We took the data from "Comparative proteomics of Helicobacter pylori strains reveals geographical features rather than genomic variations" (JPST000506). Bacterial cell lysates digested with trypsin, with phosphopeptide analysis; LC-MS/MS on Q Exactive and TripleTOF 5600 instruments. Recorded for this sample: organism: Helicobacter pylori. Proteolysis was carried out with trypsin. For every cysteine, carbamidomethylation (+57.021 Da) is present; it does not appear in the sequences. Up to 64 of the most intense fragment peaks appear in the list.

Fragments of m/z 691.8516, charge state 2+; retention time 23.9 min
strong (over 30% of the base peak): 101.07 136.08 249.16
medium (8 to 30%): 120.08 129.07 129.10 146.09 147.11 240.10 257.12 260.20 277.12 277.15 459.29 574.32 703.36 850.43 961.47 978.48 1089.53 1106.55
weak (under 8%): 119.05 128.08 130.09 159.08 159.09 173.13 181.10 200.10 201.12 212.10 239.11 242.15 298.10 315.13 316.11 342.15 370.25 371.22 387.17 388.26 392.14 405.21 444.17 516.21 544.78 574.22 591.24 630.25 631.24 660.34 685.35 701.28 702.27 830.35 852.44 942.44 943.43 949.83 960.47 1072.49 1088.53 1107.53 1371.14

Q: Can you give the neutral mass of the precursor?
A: Taking the proton mass 1.00728 off the m/z and then multiplying by 2 gives 1381.689 Da.

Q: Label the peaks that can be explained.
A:
| m/z | ion |
|---|---|
| 136.08 | Y immonium |
| 249.16 | a2 |
| 101.07 | Q immonium |
| 850.43 | y7 |
| 277.15 | b2 |
| 978.48 | y8 |
| 147.11 | y1 |
| 459.29 | y4 |
| 574.32 | y5 |
| 120.08 | F immonium |
| 1089.53 | y9-17 |
| 703.36 | y6 |
| 129.10 | y1-18 |
| 961.47 | y8-17 |
| 260.20 | y2 |
| 1106.55 | y9 |
| 257.12 | int. QQ |
| 277.12 | int. FE |
| 130.09 | y1-17 |
| 405.21 | b3 |
| 242.15 | int. IQ |
| 388.26 | y3 |
| 370.25 | y3-18 |
| 1088.53 | y9-18 |
| 392.14 | int. FED |
| 315.13 | int. DAQ |
| 200.10 | int. AQ |
| 444.17 | int. EDAQ |
| 685.35 | y6-18 |
| 544.78 | y9-18^2 |

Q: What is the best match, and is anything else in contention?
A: YIQQFEDAQLK
How sure: 99%

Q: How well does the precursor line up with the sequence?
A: The computed m/z is 691.8512; the error is therefore +0.6 ppm.

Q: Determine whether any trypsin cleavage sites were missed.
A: The peptide contains none.

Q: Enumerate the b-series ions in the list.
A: b2 and b3.

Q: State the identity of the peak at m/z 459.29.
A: The ion y4 gives the peak at m/z 459.29; it corresponds to the last 4 residues (AQLK), charge 1+.